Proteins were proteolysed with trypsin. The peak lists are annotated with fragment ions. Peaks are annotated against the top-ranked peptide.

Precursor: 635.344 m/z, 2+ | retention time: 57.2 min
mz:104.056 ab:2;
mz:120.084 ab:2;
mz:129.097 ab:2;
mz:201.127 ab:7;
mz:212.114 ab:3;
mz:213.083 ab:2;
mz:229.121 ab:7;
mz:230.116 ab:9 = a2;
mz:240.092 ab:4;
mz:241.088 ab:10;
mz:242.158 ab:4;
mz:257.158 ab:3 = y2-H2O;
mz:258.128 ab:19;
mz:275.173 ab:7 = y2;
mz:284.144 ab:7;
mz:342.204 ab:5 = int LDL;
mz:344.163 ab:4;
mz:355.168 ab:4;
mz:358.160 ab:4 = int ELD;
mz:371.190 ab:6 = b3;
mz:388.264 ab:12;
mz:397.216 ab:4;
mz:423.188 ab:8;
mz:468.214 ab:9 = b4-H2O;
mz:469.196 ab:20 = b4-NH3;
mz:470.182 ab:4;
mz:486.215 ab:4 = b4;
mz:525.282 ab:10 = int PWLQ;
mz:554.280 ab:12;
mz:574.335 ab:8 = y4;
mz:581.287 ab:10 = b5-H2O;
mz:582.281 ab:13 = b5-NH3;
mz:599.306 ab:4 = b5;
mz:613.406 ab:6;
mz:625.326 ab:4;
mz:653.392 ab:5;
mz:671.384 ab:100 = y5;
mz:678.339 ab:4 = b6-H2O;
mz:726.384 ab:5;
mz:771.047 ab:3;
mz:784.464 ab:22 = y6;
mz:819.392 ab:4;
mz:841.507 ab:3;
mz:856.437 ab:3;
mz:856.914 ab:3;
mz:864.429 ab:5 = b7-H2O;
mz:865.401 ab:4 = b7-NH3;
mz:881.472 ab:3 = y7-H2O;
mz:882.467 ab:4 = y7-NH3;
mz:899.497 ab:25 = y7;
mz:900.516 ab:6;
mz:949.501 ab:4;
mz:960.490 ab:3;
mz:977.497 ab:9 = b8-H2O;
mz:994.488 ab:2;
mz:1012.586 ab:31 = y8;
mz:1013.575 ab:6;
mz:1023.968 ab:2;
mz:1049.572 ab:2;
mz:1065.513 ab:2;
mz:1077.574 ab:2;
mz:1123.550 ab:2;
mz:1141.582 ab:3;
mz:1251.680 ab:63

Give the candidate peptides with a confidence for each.
QELDLPWLQK
Confidence in the match: secure, 99%

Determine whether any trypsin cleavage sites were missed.
It has none.

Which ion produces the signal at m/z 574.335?
That peak, m/z 574.335, is y4: the last 4 residues (WLQK), charge 1+.